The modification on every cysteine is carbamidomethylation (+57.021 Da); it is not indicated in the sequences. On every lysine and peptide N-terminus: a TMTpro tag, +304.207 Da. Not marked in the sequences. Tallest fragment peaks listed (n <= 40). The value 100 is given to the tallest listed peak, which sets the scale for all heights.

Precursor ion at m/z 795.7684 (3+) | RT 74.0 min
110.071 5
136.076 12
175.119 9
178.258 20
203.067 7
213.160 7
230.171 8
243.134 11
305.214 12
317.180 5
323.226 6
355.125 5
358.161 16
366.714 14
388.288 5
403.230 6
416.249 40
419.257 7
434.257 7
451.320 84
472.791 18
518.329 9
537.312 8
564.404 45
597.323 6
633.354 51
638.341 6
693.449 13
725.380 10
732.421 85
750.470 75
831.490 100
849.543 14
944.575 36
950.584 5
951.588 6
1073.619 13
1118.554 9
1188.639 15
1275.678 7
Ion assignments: [(203.067, "int. DS"), (213.160, "int. VL"), (243.134, "int. LE"), (305.214, "whole tag"), (358.161, "int. LED"), (419.257, "b1"), (451.320, "y1"), (518.329, "b2"), (564.404, "y2"), (633.354, "b3"), (693.449, "y3"), (732.421, "b4"), (750.470, "y4"), (831.490, "b5"), (849.543, "y5"), (944.575, "b6"), (950.584, "y6"), (951.588, "y6 iso1"), (1073.619, "b7"), (1188.639, "b8"), (1275.678, "b9")]
ID: NVDVVLEDSCTVGEIK
Match probability: 99%
Close rivals: none
Chemical formula: C90[13C]14H175N21[15N]4O35S | Explained intensity: 76% | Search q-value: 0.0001 | Neutral mass: 2384.283 Da

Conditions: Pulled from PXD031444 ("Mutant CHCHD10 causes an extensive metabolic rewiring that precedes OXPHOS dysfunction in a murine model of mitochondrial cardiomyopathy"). The origin of the sample is Mus musculus. Experimental condition: material: heart. The protease here was trypsin. Instrument and fragmentation method: Orbitrap Fusion Lumos, HCD.